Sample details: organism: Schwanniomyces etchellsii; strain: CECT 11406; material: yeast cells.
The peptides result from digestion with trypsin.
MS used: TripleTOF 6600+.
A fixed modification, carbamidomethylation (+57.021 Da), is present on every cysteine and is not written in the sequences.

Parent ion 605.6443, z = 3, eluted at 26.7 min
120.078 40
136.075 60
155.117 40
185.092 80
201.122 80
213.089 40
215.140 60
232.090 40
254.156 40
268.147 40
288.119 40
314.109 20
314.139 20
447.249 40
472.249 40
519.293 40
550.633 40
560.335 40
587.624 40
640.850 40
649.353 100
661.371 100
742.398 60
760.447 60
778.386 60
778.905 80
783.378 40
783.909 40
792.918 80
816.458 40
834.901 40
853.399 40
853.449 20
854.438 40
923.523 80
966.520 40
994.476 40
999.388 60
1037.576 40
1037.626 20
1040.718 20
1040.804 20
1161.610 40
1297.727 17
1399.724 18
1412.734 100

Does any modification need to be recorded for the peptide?
Nope.

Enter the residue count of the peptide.
16 amino acid residues.

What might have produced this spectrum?
1. ETTADFLNYVTIDKGK, near certain, 99%

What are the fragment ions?
y(4) = 447.25; y(5) +I = 560.34; y(7) +VT = 760.45; y(8) +Y = 923.52; y(9) +N = 1037.58; y(9) 2+ = 519.29; y(11) +FL = 1297.73; y(11) 2+ = 649.35; y(12) +D = 1412.73; y(13) 2+ +A = 742.40; y(14) 2+ +T = 792.92; b(15) 2+ = 834.90; y(11)-NH3 2+ = 640.85; y(14)-H2O 2+ = 783.91; b(2)-H2O = 213.09; b(3)-H2O = 314.14; internal-VT = 201.12; internal-TI = 215.14; internal-TAD = 288.12; F immonium = 120.08; Y immonium = 136.08

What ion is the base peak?
m/z 649.353 is y(11) 2+: the last 11 residues (FLNYVTIDKGK), charge 2+.

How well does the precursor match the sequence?
Compared with the calculated m/z (605.6439), the error amounts to +0.7 ppm.